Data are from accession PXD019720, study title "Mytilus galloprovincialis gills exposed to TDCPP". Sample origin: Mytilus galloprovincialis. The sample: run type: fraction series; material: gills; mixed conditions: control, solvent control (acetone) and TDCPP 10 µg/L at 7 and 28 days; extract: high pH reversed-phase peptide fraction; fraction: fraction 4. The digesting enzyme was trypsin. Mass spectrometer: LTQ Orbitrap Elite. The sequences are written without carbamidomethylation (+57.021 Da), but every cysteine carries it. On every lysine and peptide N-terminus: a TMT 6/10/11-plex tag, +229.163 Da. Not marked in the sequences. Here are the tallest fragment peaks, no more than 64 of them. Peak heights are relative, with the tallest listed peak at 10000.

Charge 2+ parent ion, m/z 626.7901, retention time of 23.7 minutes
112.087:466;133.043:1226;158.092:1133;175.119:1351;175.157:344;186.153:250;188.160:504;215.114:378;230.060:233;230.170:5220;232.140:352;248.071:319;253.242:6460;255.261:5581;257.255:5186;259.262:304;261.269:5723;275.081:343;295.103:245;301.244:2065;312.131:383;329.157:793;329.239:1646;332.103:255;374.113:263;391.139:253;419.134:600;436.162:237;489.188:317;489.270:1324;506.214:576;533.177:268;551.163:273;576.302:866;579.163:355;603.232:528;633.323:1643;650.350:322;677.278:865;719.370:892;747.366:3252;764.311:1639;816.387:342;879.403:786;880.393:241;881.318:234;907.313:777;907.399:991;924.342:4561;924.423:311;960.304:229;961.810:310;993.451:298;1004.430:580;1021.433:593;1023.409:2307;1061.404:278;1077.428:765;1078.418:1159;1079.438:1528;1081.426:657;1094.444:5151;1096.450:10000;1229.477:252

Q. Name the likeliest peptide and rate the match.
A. VCSGNCNGR
Confidence: confident, 99%
Other possibilities: none close

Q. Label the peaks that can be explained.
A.
112.087	imm(R-NH3)
133.043	imm(C(cam))
158.092	y1-NH3
175.119	y1
215.114	y2-NH3
230.170	tag ion
232.140	y2
301.244	a1
329.157	y3-NH3
329.239	b1
332.103	int. GNC
419.134	int. CSGN
489.188	y4-NH3
489.270	b2
506.214	y4
576.302	b3
603.232	y5-NH3
633.323	b4
677.278	y6
719.370	a5
747.366	b5
764.311	y7
879.403	a6
907.313	y8-NH3
907.399	b6
924.342	y8
993.451	a7
1021.433	b7

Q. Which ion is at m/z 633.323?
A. You are looking at b4 at m/z 633.323, which corresponds to the first 4 residues (VCSG), charge 1+.

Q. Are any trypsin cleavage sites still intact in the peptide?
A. No site was missed.

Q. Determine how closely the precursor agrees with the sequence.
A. +0.4 ppm, based on a calculated m/z of 626.7898.